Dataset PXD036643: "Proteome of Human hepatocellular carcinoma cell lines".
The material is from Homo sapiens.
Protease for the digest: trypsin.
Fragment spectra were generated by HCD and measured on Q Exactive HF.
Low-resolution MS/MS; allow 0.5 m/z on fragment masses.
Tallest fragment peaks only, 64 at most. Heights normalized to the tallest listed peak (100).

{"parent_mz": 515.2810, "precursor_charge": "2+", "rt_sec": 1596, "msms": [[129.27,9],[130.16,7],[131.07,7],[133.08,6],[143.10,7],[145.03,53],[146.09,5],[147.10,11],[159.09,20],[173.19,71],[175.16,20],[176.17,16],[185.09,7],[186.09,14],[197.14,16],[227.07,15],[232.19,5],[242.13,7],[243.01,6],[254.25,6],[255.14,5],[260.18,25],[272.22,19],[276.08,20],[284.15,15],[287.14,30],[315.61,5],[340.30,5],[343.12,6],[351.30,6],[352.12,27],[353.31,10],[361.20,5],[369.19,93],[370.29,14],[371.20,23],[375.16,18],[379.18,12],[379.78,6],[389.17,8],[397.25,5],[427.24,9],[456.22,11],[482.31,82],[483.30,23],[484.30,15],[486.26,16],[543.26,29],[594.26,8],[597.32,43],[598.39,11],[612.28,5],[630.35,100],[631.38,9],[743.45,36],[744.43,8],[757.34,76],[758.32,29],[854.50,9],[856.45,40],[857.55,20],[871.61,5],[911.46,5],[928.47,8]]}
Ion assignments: {"147.10": "y(1)", "260.18": "y(2)", "389.17": "y(3)", "486.26": "y(4)", "543.26": "y(5)", "272.22": "y(5) 2+", "630.35": "y(6)", "315.61": "y(6) 2+", "743.45": "y(7)", "871.61": "y(8)", "928.47": "y(9)", "159.09": "b(2)", "287.14": "b(3)", "242.13": "y(2)-H2O", "371.20": "y(3)-H2O", "612.28": "y(6)-H2O", "854.50": "y(8)-NH3", "911.46": "y(9)-NH3", "131.07": "a(2)", "631.38": "y(6) iso1", "744.43": "y(7) iso1"}
Candidates:
1. TGQISGPEIK (confident, 99%)
PTMs: none | Mass error: -2.7 ppm | Bond coverage: 9 of 9 | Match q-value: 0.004 | Observed mass: 1028.547 Da | Specificity: one end was not made by the enzyme